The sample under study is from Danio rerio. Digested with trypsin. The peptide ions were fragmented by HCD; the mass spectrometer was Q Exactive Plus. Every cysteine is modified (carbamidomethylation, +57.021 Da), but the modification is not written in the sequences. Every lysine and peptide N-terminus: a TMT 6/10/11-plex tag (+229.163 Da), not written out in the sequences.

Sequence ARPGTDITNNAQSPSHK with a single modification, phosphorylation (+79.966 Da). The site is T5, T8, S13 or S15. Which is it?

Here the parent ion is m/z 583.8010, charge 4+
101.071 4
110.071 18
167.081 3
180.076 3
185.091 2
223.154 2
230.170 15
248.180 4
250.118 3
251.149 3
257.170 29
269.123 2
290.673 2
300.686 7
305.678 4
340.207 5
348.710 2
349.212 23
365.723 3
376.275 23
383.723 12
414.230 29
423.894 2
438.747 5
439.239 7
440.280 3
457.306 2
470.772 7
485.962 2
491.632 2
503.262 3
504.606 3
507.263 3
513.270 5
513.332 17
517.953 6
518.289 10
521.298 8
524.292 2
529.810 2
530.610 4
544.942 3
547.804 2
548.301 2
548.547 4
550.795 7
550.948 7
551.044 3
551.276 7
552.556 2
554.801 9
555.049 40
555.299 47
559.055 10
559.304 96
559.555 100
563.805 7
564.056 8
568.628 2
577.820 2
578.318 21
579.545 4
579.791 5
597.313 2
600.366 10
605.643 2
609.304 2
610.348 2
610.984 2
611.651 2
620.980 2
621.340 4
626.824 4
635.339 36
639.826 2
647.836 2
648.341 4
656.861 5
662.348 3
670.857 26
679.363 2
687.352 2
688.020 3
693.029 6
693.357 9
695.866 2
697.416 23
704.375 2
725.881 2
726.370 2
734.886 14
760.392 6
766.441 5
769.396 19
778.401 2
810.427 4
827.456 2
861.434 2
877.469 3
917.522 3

The modification sits at S13, so the peptide is ARPGTDITNNAQS(+79.97)PSHK. Looking at y4^2 at 349.212, y3 at 600.366 and y4 at 697.416, the match is with S13, not with S15. The ion evidence from b9^2 at 578.318, b10^2 at 635.339 and b11^2 at 670.857 matches a modified S13 and not a modification on T8. Fits S13, not T5: b6^2 at 414.230, b10^2 at 635.339 and b11^2 at 670.857.

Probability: 0.99
Peak assignments:
559.555 precursor-H3PO4^4 isotope
559.304 precursor-H3PO4^4
635.339 b10^2
257.170 y2^2
414.230 b6^2
670.857 b11^2
349.212 y4^2
376.275 y1
697.416 y4
578.318 b9^2
769.396 b13-H3PO4^2
110.071 imm H
513.332 y2
230.170 whole tag
734.886 b12^2
383.723 y5-H3PO4^2
600.366 y3
521.298 b8^2
470.772 b7^2
300.686 y3^2
579.791 precursor-NH3^4 isotope
766.441 y5-H3PO4
340.207 y4-H2O^2
626.824 b10-NH3^2
810.427 b6-NH3
579.545 precursor-NH3^4
648.341 y10-H3PO4^2 isotope
101.071 imm Q
440.280 b2-NH3
167.081 int PS-H2O
662.348 b11-NH3^2
457.306 b2
647.836 y10-H3PO4^2
861.434 b15-H3PO4^2
597.313 y9-H3PO4^2
827.456 b6
704.375 y11-H3PO4^2
726.370 b12-NH3^2
725.881 b12-H2O^2
185.091 int PS